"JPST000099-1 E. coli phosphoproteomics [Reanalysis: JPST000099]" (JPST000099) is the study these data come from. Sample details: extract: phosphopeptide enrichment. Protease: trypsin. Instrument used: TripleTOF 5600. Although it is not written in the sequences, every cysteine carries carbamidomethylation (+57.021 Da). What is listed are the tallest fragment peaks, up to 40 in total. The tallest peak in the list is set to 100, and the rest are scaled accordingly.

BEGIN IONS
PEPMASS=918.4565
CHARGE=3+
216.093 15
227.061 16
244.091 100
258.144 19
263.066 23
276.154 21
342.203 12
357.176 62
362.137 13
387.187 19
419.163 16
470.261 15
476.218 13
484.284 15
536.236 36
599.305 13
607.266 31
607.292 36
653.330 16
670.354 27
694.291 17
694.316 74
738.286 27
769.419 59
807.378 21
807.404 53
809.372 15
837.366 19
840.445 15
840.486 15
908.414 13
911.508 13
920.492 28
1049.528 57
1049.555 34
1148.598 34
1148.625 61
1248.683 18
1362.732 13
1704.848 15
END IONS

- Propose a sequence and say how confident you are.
  DQIIEAVAAM(ox)SVM(ox)DVVELISAMEEK
Reliability: confident, 99%

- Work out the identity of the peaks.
  - 244.091: b2
- 258.144: y2-H2O
- 276.154: y2
- 342.203: internal-VEL
- 357.176: b3
- 362.137: internal-VM(ox)D
- 387.187: y3-H2O
- 419.163: internal-SAME
- 470.261: b4
- 536.236: y4
- 599.305: b5
- 607.266: y5
- 694.316: y6
- 769.419: b7
- 807.404: y7
- 840.445: b8
- 920.492: y8
- 1049.528: y9
- 1148.598: y10
- 1704.848: b16

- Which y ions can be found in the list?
  y2, y4, y5, y6, y7, y8, y9 and y10.

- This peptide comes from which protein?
  Large ribosomal subunit protein bL12 (rplL, P0A7K4), residues 6 to 30.